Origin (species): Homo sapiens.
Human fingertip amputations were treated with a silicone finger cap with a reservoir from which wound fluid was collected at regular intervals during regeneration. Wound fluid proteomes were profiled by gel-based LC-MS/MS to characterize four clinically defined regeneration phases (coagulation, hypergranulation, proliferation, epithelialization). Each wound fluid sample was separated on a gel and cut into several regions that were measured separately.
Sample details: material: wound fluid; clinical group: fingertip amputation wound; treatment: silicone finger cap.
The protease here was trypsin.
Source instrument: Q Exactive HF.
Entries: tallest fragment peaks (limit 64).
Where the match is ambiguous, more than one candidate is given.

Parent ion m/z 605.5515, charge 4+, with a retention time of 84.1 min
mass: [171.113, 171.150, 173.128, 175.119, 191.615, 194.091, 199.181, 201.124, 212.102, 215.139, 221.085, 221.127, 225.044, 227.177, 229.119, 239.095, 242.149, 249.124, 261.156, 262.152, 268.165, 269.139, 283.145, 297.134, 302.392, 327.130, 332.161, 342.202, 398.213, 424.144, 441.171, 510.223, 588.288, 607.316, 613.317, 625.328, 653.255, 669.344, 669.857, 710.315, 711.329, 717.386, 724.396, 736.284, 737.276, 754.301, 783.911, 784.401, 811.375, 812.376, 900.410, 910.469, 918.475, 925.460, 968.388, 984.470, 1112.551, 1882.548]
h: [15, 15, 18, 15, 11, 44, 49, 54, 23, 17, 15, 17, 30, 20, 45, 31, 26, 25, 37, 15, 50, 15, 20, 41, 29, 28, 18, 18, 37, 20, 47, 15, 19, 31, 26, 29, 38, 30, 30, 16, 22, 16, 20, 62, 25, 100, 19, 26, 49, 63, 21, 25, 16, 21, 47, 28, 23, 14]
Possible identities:
* NPNDPDTVDIILQSLDRDHNK (confidence 70%)
* PNNDPDTVDIILQSLDRDHNK (confidence 25%)
Neutral mass: 2418.177 Da
Peak assignments (top candidate):
261.156 y(2)
398.213 y(3)
669.344 y(5)
984.470 y(8)
1112.551 y(9)
613.317 y(10)^2
669.857 y(11)^2
783.911 y(13)^2
212.102 b(2)
441.171 b(4)
653.255 b(6)
754.301 b(7)
968.388 b(9)
717.386 y(12)-H2O^2
194.091 b(2)-H2O
424.144 b(4)-NH3
736.284 b(7)-H2O
737.276 b(7)-NH3
327.130 PND internal
342.202 DII internal